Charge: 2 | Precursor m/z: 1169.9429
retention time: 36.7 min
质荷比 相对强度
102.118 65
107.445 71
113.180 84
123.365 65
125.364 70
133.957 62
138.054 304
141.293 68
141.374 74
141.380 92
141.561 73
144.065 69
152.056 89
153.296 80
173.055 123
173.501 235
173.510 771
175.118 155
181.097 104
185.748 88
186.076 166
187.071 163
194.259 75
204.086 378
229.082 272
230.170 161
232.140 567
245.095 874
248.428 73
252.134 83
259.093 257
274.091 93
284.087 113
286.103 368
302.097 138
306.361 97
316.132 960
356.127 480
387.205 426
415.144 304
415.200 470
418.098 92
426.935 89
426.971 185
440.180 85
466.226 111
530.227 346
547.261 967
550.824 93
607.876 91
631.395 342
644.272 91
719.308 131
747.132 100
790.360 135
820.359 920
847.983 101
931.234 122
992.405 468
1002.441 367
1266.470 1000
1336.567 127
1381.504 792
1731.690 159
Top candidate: [Acetyl]-ADGEEPM[Oxidation]AVDGGC[Carbamidomethyl]GDTGDWEGR
Confidence: 99%
Mods: acetylation on the N-terminus, oxidation on M7 and carbamidomethylation on C13; Theoretical neutral mass: 2337.8750 Da; Error: -1.6 ppm; Matched intensity: 51%; Bond coverage: 11 of 21; From protein: Isoform 2 of NEDD8-activating enzyme E1 catalytic subunit (UBA3, Q8TBC4-2); Precursor neutral mass: 2337.871 Da
Matched peaks: 175.118: y1 | 229.082: b2 | 232.140: y2 | 284.087: internal DGE-H2O | 286.103: b3 | 302.097: internal DGE | 316.132: internal PM[Oxidation]A | 415.144: b4 | 415.200: internal PM[Oxidation]AV | 530.227: internal PM[Oxidation]AVD | 547.261: y4 | 644.272: y5-H2O | 719.308: y6 | 820.359: y7 | 992.405: y9 | 1266.470: y12 | 1381.504: y13 | 1731.690: y17-CH4SO

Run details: Taxon: Homo sapiens. Sample conditions: material: pituitary tumour tissue; clinical group: non-functioning pituitary tumour; extract: TiO2 phosphopeptide enrichment; tmt channels: non-invasive/non-recurrent (126), invasive (127, 129), recurrent (130); fraction: bRPLC fraction 2. Proteolytic enzyme: trypsin. Mass spectrometer: LTQ Orbitrap. Fragmentation method: HCD.